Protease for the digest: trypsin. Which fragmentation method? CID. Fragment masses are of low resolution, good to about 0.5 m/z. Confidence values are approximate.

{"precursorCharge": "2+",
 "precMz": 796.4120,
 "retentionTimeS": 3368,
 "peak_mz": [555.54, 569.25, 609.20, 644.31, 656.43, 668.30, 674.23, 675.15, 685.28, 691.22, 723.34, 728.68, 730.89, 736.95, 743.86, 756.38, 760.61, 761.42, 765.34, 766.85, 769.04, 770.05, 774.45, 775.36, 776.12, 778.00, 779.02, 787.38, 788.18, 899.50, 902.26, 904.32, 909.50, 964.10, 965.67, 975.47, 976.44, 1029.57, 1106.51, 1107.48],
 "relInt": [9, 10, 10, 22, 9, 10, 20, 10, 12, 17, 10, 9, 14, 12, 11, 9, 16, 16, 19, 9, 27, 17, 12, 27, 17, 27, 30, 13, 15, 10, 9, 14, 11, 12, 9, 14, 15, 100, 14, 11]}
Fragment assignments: [(674.23, "y_5"), (775.36, "y_6"), (904.32, "y_7"), (975.47, "y_8"), (1106.51, "y_9"), (730.89, "y_12^2"), (787.38, "prec-H2O^2"), (675.15, "y_5 isotope"), (1107.48, "y_9 isotope")]
Best match: MLIQMAETELEKR 99%
Molecular formula: C67H118N18O22S2
Theoretical neutral mass: 1590.8109 Da
Error: -0.9 ppm
Explained intensity: 21%
Bond coverage: 6 of 12
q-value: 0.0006
Residues the ladder does not order: L2-Q4, E9-R13